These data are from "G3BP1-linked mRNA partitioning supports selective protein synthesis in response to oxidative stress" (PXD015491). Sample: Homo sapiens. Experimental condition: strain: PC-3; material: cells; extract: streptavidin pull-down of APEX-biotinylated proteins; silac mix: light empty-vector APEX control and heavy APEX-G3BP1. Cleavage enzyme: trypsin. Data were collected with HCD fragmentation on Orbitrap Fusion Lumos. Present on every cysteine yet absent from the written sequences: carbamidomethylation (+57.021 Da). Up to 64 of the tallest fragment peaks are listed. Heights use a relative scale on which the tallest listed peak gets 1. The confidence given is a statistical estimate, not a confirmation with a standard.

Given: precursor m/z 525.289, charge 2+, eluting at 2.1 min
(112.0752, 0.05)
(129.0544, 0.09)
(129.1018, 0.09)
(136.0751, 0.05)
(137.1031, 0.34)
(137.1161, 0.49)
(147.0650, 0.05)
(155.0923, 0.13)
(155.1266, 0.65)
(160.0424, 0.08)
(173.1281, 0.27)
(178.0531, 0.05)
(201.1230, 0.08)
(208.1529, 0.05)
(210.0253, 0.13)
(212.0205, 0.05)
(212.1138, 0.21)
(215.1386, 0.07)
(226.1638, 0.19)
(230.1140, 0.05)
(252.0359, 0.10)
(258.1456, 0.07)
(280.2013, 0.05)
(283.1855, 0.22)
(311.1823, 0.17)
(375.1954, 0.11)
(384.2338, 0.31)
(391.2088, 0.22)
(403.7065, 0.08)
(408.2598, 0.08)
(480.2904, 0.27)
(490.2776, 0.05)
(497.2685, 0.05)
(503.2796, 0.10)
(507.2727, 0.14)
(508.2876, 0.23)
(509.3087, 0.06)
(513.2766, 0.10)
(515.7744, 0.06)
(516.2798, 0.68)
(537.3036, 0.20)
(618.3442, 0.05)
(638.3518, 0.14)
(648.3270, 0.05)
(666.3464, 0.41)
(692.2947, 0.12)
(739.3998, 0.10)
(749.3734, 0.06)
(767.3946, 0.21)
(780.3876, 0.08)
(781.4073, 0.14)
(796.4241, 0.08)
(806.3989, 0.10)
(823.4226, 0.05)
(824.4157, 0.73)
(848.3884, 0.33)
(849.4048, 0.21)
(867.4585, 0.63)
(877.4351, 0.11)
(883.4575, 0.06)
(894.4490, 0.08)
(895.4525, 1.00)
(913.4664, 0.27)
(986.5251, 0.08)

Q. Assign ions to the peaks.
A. 155.1266 (y1 +K[Label:13C(6)15N(2)]), 226.1638 (y2 +A), 283.1855 (y3 +G), 384.2338 (y4 +T), 513.2766 (y5 +E), 883.4575 (y8 +LQE), 280.2013 (b2 +R[Label:13C(6)15N(4)]L), 408.2598 (b3 +Q), 537.3036 (b4 +E), 666.3464 (b5 +E), 767.3946 (b6 +T), 824.4157 (b7 +G), 895.4525 (b8 +A), 137.1161 (y1-18), 208.1529 (y2-18), 375.1954 (b6-18^2), 806.3989 (b7-18), 403.7065 (b7-18^2), 877.4351 (b8-18), 509.3087 (a4), 638.3518 (a5), 739.3998 (a6), 796.4241 (a7), 867.4585 (a8), 516.2798 (precursor-18^2), 230.1140 (internal-TGA)

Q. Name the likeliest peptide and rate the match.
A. R[Label:13C(6)15N(4)]LQEETGAK[Label:13C(6)15N(2)] (very high)

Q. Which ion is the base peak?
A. The ion observed at m/z 895.4525 is b8. It represents the first 8 residues (RLQEETGA), charge 1+.

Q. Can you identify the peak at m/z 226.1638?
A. You are looking at y2 at m/z 226.1638, which corresponds to the last 2 residues (AK), charge 1+.